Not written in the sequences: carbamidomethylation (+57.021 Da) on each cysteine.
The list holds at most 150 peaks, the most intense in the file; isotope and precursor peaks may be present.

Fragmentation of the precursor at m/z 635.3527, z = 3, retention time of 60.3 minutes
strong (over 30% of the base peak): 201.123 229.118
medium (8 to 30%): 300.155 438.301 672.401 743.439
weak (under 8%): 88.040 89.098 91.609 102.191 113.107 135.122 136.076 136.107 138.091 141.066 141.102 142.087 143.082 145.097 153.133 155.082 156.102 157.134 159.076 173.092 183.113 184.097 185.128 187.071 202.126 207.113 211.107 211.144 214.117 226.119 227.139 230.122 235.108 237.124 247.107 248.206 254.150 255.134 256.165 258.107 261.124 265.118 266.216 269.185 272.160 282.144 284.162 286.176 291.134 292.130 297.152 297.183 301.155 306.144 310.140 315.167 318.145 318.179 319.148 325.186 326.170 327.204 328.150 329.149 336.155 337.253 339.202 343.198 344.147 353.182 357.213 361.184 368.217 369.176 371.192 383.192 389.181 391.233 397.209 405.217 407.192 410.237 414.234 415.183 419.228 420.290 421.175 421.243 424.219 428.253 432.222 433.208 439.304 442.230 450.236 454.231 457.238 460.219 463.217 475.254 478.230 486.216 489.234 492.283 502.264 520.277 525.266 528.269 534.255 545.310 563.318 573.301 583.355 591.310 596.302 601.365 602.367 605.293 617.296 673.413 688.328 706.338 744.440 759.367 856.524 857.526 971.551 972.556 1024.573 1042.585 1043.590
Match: SLLSQEK[Label:13C(6)]EELQM[Oxidation]SLLK[Label:13C(6)]
Reliability: 45%
Not ruled out: something unlisted, 55%
Assignments: 153.133 y1, 266.216 y2, 492.283 y8++, 201.123 b2, 135.122 y1-H2O, 136.107 y1-NH3, 248.206 y2-H2O, 183.113 b2-H2O, 573.301 b10-H2O++, 353.182 internal ELQ-H2O, 371.192 internal ELQ, 202.126 b2 M+1

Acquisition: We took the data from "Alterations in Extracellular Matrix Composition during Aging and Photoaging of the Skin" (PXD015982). The sample under study is from Homo sapiens. Sample conditions: material: skin, hip. enzyme=trypsin. Run on LTQ Orbitrap Velos.